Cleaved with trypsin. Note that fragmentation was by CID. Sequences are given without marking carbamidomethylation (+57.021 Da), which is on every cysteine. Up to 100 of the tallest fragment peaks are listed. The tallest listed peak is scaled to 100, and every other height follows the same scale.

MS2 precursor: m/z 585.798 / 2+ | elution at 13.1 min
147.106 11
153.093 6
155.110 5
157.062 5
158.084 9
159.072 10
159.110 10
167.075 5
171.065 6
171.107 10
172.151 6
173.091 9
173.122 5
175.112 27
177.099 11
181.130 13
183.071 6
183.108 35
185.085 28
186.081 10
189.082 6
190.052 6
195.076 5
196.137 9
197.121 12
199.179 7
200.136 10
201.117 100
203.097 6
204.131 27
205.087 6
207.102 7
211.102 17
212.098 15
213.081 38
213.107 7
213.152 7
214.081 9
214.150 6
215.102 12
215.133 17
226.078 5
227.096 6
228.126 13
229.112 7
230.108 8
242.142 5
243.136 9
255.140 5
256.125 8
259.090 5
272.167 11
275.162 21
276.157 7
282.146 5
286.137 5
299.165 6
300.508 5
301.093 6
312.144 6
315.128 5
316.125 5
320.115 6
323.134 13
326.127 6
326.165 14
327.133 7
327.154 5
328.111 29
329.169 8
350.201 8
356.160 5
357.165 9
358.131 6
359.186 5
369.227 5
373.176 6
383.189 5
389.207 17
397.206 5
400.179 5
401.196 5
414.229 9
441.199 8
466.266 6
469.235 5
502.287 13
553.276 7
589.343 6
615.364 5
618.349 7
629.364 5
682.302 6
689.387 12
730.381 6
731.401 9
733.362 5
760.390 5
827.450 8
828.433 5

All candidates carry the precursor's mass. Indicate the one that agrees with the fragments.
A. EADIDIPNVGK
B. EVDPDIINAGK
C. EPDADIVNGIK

Result: B, EVDPDIINAGK. Looking at matched b and y ions, we get 2 for A, 10 for B and 1 for C.

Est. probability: 99%
Peak assignments:
147.106  y1
201.117  a2
204.131  y2
211.102  b2-H2O
229.112  b2
243.136  y5-NH3++
275.162  y3
299.165  int(INA)
312.144  int(VDP)
326.127  b3-H2O
326.165  int(PDI)
328.111  int(DPD)
389.207  y4
414.229  y8++
441.199  b4
502.287  y5
615.364  y6
730.381  y7
827.450  y8